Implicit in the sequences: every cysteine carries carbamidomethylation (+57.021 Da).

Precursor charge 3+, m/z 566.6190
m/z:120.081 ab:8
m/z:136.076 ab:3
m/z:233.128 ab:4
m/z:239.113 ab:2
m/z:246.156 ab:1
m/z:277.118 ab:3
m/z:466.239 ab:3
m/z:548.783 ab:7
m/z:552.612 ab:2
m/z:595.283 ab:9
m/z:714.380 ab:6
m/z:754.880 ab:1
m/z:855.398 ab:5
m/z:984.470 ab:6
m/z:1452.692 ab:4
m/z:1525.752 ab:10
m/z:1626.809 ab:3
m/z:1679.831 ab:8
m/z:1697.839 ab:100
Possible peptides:
1. ATSFLLALEPELEAR, carrying a calcium ion in place of two protons (+37.947 Da) at an undetermined site (confidence 40%)
Ions assigned:
m/z:120.081 ab:8 label:imm. F
m/z:136.076 ab:3 label:?
m/z:233.128 ab:4 label:?
m/z:239.113 ab:2 label:?
m/z:246.156 ab:1 label:y2
m/z:277.118 ab:3 label:?
m/z:466.239 ab:3 label:?
m/z:548.783 ab:7 label:?
m/z:552.612 ab:2 label:?
m/z:595.283 ab:9 label:?
m/z:714.380 ab:6 label:y6
m/z:754.880 ab:1 label:?
m/z:855.398 ab:5 label:?
m/z:984.470 ab:6 label:b9
m/z:1452.692 ab:4 label:b13
m/z:1525.752 ab:10 label:y13
m/z:1626.809 ab:3 label:y14
m/z:1679.831 ab:8 label:?
m/z:1697.839 ab:100 label:p

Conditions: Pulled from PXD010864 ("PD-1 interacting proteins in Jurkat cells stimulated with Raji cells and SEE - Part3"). Species sampled: Homo sapiens. Recorded for this sample: strain: Jurkat T cells with Raji B cells; material: cell lysate; extract: Strep-Tactin affinity purification of PD-1 complexes. Proteolytic enzyme: trypsin. The experiment used Orbitrap Fusion Lumos as its mass spectrometer. The software merged each recognised isotope cluster into one peak at charge 1.